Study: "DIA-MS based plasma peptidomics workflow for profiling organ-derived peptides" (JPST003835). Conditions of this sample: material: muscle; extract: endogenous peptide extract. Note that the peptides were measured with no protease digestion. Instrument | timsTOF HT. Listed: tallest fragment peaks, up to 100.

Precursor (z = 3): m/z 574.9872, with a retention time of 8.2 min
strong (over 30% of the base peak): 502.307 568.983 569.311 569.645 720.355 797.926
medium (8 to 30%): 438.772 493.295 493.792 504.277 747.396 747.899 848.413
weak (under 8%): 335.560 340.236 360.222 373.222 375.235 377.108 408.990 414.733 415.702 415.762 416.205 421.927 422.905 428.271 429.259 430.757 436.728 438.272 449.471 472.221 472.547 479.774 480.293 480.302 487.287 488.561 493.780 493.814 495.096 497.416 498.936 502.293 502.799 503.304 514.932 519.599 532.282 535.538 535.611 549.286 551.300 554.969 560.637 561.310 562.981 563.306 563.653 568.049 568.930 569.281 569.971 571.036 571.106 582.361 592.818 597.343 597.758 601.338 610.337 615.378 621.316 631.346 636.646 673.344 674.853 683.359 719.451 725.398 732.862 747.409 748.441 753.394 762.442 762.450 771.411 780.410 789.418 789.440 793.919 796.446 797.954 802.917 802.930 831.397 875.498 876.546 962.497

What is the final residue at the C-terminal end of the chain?
That is arginine (R).

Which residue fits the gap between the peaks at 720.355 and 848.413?
The residue mass of glutamine (Q) is 128.059, which matches the gap of 128.058.

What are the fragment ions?
375.24	y3 +TVR
504.28	y4 +E
720.36	y6 +SE
848.41	y7 +Q
683.36	y11++
747.40	y12++ +K
797.93	y13++ +T
532.28	y13+++
487.29	b4
615.38	b5 +K
762.45	b6 +F
438.27	b7++ +L
502.31	b8++ +Q
610.34	b10++ +SE
674.85	b11++ +E
831.40	y7-NH3
415.70	y7-H2O++
789.42	y13-NH3++
340.24	b3-H2O
373.22	b6-NH3++
429.26	b7-H2O++
493.30	b8-H2O++
493.79	b8-NH3++
601.34	b10-H2O++
568.98	precursor-H2O+++
569.31	precursor-NH3+++
569.65	precursor-NH3+++ M+1
747.90	y12++ M+1

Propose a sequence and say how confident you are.
KTKEKFLQSEETVR (99%)